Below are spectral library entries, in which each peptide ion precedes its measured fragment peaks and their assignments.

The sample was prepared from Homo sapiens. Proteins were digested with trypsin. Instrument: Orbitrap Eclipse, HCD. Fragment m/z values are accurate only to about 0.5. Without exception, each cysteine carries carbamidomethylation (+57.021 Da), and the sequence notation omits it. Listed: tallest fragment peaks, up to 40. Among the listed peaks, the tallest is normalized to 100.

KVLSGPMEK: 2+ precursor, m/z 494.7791
84.00	48	?
85.96	80	imm(L/I)
100.97	19	a1
117.08	57	?
129.10	40	y1-H2O
130.13	30	?
132.06	18	?
136.11	21	?
147.20	66	y1
187.12	33	?
201.14	18	?
211.12	37	b2-NH3
228.09	56	b2
229.06	28	?
230.05	49	?
248.11	100	?
249.11	17	?
258.14	47	?
347.21	29	?
407.23	21	y3
437.21	17	?
460.34	23	?
473.13	20	?
476.41	17	?
478.90	57	?
485.61	17	?
489.62	22	?
507.41	63	?
520.39	27	?
563.82	34	?
602.36	26	?
619.50	70	?
628.46	50	?
683.84	58	?
684.62	23	?
692.52	23	?
731.43	37	?
761.44	51	y7
762.49	24	y7 iso1
819.53	52	?
Certainty: 98%

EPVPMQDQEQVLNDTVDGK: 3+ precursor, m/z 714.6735
129.14	27	y1-H2O
175.24	18	?
204.04	24	y2
229.05	20	?
319.06	21	y3
356.14	18	?
472.13	29	?
519.15	42	y5
559.25	24	?
583.16	22	?
634.28	20	y6
682.48	20	b6
688.09	19	?
729.32	28	?
748.34	61	y7
749.43	38	y7 iso1
785.43	31	?
839.36	31	?
840.50	20	?
857.35	17	?
861.42	100	y8
862.42	29	y8 iso1
863.45	18	?
898.63	37	?
899.45	30	?
916.54	39	?
917.49	19	?
925.48	33	b8
929.71	25	?
956.39	20	?
960.47	44	y9
997.64	28	?
1045.48	22	?
1046.45	20	?
1054.47	20	b9
1055.50	18	?
1071.51	20	y10-NH3
1144.60	20	?
1145.60	21	?
1182.62	53	b10
Certainty: 99%

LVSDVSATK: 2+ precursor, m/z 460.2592
84.02	30	?
86.04	63	?
120.07	77	?
129.10	18	y1-H2O
147.14	16	y1
159.07	11	?
171.13	11	?
173.09	13	?
175.06	21	?
185.09	14	a2
201.07	12	?
219.06	71	?
220.07	15	?
247.14	19	?
248.29	15	?
255.14	25	?
272.12	19	a3
319.31	11	y3
328.12	20	?
361.08	11	?
395.38	12	?
401.23	19	?
434.30	11	?
450.82	17	?
457.20	65	?
505.27	22	y5
558.32	37	?
559.31	20	?
561.93	19	?
574.43	11	?
618.34	28	?
619.29	11	?
620.33	23	y6
654.39	17	b7-H2O
655.30	18	?
672.38	100	b7
673.33	55	b7 iso1
674.35	13	?
806.42	25	y8
819.40	16	?
Certainty: 90%